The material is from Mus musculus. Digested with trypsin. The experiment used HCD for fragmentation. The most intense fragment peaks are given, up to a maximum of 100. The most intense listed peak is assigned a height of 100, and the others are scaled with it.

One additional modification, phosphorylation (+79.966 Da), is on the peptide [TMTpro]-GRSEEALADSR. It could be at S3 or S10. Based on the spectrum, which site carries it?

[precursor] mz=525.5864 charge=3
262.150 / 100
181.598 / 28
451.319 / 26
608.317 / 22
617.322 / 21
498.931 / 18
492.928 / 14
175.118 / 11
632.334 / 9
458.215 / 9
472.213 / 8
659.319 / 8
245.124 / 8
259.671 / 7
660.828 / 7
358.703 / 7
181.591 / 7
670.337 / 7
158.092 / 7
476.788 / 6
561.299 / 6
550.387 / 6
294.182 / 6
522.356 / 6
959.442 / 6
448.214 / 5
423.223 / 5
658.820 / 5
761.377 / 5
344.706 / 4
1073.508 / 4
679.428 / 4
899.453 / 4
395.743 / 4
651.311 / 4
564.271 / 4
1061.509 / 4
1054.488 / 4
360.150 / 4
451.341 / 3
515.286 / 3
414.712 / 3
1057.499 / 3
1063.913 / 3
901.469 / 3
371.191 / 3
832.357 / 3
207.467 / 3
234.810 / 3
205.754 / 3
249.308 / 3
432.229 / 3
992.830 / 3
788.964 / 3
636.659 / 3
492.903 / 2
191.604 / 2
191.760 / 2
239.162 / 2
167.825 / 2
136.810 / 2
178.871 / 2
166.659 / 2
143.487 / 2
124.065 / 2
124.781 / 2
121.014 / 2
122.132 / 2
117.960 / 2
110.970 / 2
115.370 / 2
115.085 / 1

The site turns out to be S3: [TMTpro]-GRS[Phospho]EEALADSR. Looking at y2 at 262.150, b5²⁺ at 472.213 and y6 at 632.334, the match is with S3, not with S10.

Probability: 99%
Fragment assignments:
158.092 y1-NH3
175.118 y1
245.124 y2-NH3
259.671 b2²⁺
262.150 y2
294.182 b3-H3PO4²⁺
358.703 b4-H3PO4²⁺
360.150 y3-NH3
371.191 int. ALAD
423.223 b5-H3PO4²⁺
448.214 y4
472.213 b5²⁺
492.928 parent-H3PO4³⁺
515.286 b7-H3PO4²⁺
561.299 y5
564.271 b7²⁺
608.317 b9-H3PO4²⁺
632.334 y6
761.377 y7
959.442 y9-H3PO4